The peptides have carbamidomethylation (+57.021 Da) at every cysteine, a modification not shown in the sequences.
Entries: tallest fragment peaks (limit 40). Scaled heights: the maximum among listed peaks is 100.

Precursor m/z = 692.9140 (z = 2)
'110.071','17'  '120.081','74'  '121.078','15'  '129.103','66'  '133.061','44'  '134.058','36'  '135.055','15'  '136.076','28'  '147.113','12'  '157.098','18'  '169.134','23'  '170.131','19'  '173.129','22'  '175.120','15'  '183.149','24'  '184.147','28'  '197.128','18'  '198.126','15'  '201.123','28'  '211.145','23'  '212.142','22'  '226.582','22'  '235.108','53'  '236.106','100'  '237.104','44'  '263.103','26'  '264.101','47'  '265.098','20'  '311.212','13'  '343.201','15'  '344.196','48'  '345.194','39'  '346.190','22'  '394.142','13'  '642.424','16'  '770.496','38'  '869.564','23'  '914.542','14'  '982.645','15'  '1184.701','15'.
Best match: LSN[Deamidated]SLVQAVALLR
Confidence: 90%
PTMs: deamidation on N3
Calculated monoisotopic mass: 1383.8086 Da
Mass error: +3.5 ppm
Explained intensity: 15%
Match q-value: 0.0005
Precursor neutral mass: 1383.813 Da
Residues the ladder does not order: L1-S2, N3-S4, A8-L12
Peak labels:
| m/z | ion |
|---|---|
| 175.120 | y1 |
| 642.424 | y6 |
| 770.496 | y7 |
| 869.564 | y8 |
| 982.645 | y9 |
| 1184.701 | y11 |
| 201.123 | b2 |
| 173.129 | a2 |

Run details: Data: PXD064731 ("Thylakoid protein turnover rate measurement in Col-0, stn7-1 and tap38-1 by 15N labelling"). Organism(s): Arabidopsis thaliana. Recorded for this sample: strain: Col-0; genotype: wild type; treatment: 15N metabolic labelling. Digestion protease: trypsin. Acquired on Orbitrap Exploris 240 with HCD.